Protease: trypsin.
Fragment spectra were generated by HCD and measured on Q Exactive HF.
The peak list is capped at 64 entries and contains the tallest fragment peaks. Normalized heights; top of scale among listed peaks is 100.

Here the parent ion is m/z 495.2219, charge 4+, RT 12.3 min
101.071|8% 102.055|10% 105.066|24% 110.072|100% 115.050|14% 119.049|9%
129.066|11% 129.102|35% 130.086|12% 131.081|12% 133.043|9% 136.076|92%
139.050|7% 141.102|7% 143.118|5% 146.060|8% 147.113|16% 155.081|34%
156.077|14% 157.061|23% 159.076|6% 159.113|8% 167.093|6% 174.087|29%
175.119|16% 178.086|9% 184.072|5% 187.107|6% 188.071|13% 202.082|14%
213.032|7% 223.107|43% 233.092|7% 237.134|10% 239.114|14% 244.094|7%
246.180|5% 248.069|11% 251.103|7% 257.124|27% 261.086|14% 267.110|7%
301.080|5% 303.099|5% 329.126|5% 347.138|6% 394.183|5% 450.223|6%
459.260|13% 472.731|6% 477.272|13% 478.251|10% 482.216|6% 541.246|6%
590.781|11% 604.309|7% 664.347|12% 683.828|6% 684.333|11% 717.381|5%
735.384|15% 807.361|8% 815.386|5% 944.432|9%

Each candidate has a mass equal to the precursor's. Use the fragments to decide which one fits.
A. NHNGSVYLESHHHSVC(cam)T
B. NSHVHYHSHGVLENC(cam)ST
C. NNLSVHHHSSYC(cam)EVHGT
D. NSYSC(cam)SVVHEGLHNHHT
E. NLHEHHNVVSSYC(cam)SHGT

D; NSYSC(cam)SVVHEGLHNHHT.

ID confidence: 99%
Peak annotations:
* 102.055 = y1-H2O+
* 110.072 = immonium H
* 129.066 = y2++
* 133.043 = immonium C(cam)
* 136.076 = immonium Y
* 174.087 = a2+
* 184.072 = b2-H2O+
* 202.082 = b2+
* 239.114 = y2-H2O+
* 257.124 = y2+
* 347.138 = b3-H2O+
* 394.183 = y3+
* 541.246 = y9++
* 590.781 = y10++
* 683.828 = y12++
* 807.361 = y14++
* 815.386 = y7+
* 944.432 = y8+